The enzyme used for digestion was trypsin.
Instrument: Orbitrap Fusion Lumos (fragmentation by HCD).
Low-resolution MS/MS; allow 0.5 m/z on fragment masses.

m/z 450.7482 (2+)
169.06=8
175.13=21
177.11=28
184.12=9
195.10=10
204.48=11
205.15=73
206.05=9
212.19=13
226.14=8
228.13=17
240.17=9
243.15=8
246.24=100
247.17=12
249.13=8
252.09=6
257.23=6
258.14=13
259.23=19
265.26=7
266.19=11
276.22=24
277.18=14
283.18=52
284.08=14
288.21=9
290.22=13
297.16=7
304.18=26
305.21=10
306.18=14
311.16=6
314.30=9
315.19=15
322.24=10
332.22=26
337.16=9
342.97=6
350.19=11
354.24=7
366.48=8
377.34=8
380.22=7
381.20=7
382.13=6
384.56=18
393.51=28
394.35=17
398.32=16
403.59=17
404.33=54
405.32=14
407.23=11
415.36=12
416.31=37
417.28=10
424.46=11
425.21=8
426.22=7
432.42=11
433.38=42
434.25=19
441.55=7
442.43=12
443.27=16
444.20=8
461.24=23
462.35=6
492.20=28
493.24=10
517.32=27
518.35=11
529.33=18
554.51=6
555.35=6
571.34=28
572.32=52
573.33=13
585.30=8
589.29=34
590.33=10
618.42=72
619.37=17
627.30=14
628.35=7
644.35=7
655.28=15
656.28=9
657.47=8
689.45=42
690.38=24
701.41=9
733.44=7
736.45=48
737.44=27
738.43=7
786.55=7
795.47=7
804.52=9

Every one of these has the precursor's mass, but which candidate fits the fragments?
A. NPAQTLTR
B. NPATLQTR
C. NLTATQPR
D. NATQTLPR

Choice B (NPATLQTR).

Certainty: 0.99
Annotation: 175.13: y1, 276.22: y2, 404.33: y3, 517.32: y4, 618.42: y5, 689.45: y6, 786.55: y7, 212.19: b2, 283.18: b3, 195.10: b2-NH3, 265.26: b3-H2O, 266.19: b3-NH3, 184.12: a2, 259.23: y2-NH3 or y4++, 405.32: y3 isotope, 518.35: y4 isotope, 619.37: y5 isotope, 690.38: y6 isotope